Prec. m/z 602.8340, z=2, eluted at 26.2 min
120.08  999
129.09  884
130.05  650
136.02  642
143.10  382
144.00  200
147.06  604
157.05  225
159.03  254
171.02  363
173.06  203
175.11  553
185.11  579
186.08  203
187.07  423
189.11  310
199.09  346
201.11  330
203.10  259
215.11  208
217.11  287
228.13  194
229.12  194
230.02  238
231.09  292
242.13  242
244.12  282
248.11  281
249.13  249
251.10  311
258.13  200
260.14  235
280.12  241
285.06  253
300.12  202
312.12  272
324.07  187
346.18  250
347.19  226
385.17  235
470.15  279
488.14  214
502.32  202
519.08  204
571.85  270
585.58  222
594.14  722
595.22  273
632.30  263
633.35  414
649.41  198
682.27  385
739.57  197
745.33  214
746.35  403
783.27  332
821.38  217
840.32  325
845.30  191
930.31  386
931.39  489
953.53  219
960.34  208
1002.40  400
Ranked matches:
1) TTAGELIQLMK | 0.98
Modified residues: none
Elemental formula: C52H93N13O17S
Calculated monoisotopic mass: 1203.6533 Da
Cleavages seen: 6 of 10
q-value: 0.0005
Residues the ladder does not order: G4-E5, Q8-M10
Peaks accounted for: 129.09 [y1-H2O], 594.14 [parent-H2O^2], 147.06 [y1], 185.11 [b2-H2O], 175.11 [a2], 931.39 [y8], 1002.40 [y9], 632.30 [y5], 203.10 [b2], 745.33 [y6], 519.08 [y4]

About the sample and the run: Species listed for the study: Drosophila melanogaster and Homo sapiens. The study identifies INTS13 germline variants in families with an oral-facial-digital ciliopathy and tests how they affect Integrator complex assembly. These runs are affinity pull-downs from nuclear extracts of S2 cells expressing tagged wild-type INTS13, the two patient-derived INTS13 variants, or INTS15, compared with control pull-downs, to identify co-purifying Integrator subunits. Recorded for this sample: strain: S2. Peptides were produced with trypsin as the protease. Recorded on Orbitrap Fusion. Fragment tolerance: 0.5 m/z.